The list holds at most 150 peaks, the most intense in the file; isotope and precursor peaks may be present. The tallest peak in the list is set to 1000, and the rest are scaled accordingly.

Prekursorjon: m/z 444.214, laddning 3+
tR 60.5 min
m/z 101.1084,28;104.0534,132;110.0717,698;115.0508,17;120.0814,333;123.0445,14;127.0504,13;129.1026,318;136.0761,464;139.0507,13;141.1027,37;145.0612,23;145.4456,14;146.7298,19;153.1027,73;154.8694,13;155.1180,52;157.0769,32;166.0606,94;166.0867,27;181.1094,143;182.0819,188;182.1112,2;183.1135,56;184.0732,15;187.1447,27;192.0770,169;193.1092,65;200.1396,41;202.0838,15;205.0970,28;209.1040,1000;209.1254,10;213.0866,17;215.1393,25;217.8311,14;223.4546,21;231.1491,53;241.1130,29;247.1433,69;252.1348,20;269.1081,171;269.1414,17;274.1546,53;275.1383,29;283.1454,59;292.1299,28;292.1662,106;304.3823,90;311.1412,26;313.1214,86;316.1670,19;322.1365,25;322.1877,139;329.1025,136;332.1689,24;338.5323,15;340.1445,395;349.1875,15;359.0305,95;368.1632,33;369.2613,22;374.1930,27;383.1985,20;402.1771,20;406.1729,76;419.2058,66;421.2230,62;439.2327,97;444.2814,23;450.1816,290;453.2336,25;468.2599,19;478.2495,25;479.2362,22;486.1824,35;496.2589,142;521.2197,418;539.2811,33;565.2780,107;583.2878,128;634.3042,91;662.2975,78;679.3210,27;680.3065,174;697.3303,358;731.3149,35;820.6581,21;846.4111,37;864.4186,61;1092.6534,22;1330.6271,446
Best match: KYFGSNIAHMY [99%]
PTMs: none
Calculated monoisotopic mass: 1329.6176 Da
Matched intensity: 76%
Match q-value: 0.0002
Protein's organism: Homo sapiens
Precursor neutral mass: 1329.620 Da
Order taken from the database: K1-Y2
Annotation: 101.1084 is a1, 104.0534 is Imm-M, 110.0717 is Imm-H, 120.0814 is Imm-F, 127.0504 is int. GS-H2O, 136.0761 is Imm-Y, 145.0612 is int. GS, 181.1094 is int. AH-CO, 182.0819 is y1, 182.1112 is int. AH-CO 13C, 184.0732 is int. SN-H2O, 202.0838 is int. SN, 205.0970 is int. FG, 209.1040 is int. AH, 241.1130 is int. HM-CO, 269.1081 is int. HM, 274.1546 is b2-H2O, 275.1383 is b2-NH3, 283.1454 is b5-H2O^2, 292.1299 is int. FGS, 292.1662 is b2, 311.1412 is int. YF, 313.1214 is y2, 322.1877 is int. IAH, 340.1445 is int. AHM, 368.1632 is int. YFG, 406.1729 is int. FGSN, 421.2230 is b3-H2O, 439.2327 is b3, 450.1816 is y3, 468.2599 is a4, 478.2495 is b4-H2O, 479.2362 is b4-NH3, 496.2589 is b4, 521.2197 is y4, 565.2780 is b5-H2O, 583.2878 is b5, 634.3042 is y5, 679.3210 is b6-H2O, 680.3065 is b6-NH3, 697.3303 is b6, 731.3149 is y6-NH3, 864.4186 is b8-NH3, 1330.6271 is p

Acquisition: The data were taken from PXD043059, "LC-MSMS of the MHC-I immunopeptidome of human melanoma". Derived from Homo sapiens. The peptides went into the measurement without being digested by a protease. MS/MS acquired on orbitrap.